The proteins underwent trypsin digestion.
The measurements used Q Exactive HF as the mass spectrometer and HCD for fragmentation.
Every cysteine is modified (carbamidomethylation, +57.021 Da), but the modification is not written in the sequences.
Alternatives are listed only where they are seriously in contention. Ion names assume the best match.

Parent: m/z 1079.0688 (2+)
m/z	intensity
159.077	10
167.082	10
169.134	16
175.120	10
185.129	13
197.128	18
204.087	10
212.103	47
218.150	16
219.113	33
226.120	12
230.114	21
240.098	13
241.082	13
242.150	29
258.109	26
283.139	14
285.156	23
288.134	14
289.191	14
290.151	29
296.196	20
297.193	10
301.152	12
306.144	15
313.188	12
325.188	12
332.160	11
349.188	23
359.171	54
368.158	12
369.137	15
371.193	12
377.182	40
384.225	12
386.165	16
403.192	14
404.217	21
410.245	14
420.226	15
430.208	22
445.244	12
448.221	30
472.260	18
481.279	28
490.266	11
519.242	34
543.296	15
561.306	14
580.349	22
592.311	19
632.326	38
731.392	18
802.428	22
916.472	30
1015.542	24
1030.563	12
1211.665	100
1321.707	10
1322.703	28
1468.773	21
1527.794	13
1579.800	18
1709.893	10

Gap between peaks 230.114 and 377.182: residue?
Here the gap is 147.068, a match for phenylalanine (F) with its residue mass of 147.068.

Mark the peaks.
  159.08 b2
  169.13 internal PV-CO
  185.13 internal AL
  197.13 internal PV
  212.10 b3-H2O
  218.15 y2
  219.11 internal AF
  226.12 internal QP
  230.11 b3
  240.10 internal QE-H2O
  242.15 internal LQ
  258.11 internal QE
  285.16 internal VNA
  288.13 internal SAF-H2O
  289.19 y3
  290.15 internal AFA
  296.20 internal PVV
  306.14 internal SAF
  313.19 internal ALQ
  325.19 internal QPV
  349.19 a4
  359.17 b4-H2O
  368.16 internal QEQ-H2O
  371.19 internal LQE
  377.18 b4
  384.23 internal VVNA
  386.17 internal QEQ
  404.22 y4
  420.23 a5
  430.21 b5-H2O
  448.22 b5
  481.28 internal PVVNA
  519.24 y5
  543.30 b6-H2O
  561.31 b6
  580.35 internal PVVNAV
  632.33 y6
  731.39 y7
  802.43 y8
  916.47 y9
  1015.54 y10
  1211.67 y12
  1321.71 y13-H2O
  1322.70 y13-NH3
  1468.77 y14
  1579.80 y15-NH3
  1709.89 y16

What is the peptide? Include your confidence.
ASAFALQEQPVVNAVIDDAAK
Assignment confidence: 99%

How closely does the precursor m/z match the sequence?
The error is +5.4 ppm, given a calculated m/z of 1079.0630.

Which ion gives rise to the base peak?
The signal at m/z 1211.665 is annotated y12: the last 12 residues (PVVNAVIDDAAK), charge 1+.